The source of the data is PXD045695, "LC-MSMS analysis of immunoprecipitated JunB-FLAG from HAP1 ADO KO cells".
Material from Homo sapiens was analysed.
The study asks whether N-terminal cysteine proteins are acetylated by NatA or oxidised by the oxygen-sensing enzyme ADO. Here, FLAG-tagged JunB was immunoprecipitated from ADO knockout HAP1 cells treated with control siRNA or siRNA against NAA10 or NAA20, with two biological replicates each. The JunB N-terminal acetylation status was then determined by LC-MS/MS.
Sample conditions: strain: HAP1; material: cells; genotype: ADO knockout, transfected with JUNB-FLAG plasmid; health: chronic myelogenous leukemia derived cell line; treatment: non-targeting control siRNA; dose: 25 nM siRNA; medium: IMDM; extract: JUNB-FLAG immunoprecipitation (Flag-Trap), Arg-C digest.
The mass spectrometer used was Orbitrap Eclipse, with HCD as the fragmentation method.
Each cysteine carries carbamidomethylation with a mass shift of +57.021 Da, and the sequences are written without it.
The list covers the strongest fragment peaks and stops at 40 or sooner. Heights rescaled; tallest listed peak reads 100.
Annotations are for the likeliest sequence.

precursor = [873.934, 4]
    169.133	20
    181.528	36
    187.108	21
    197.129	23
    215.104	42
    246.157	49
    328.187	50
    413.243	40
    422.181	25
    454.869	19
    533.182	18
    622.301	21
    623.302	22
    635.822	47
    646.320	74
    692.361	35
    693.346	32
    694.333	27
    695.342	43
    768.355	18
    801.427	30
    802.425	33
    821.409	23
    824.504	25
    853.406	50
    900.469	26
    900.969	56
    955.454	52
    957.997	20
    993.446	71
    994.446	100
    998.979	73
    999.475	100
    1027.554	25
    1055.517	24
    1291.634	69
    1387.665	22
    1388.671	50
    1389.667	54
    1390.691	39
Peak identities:
- y2, 246.16
- b12(2+), 635.82
- y12(2+), 646.32
- b13(2+), 692.36
- y14(2+), 768.36
- y16(2+), 853.41
- y18(2+), 955.45
- y19(2+), 998.98
- y19(2+) 13C, 999.48
- b10, 1027.55
- y20(2+), 1055.52
- y12, 1291.63
- y13-H2O, 1388.67
- y13-H2O 13C, 1389.67
Top candidate: GLSAQEKAELDQLLSGFGLEDPGSSLKEMTDAR
Assignment confidence: probable, 90%
Other candidates: none
Chemical formula: C148H242N40O55S
Intensity explained: 45%
Backbone bonds with an ion: 9 of 32
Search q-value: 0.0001
Precursor neutral mass: 3491.707 Da
Order not shown by the fragments: G1-L10, D11-Q12, G16-F17, G18-L19, E20-D21, P22-D31, A32-R33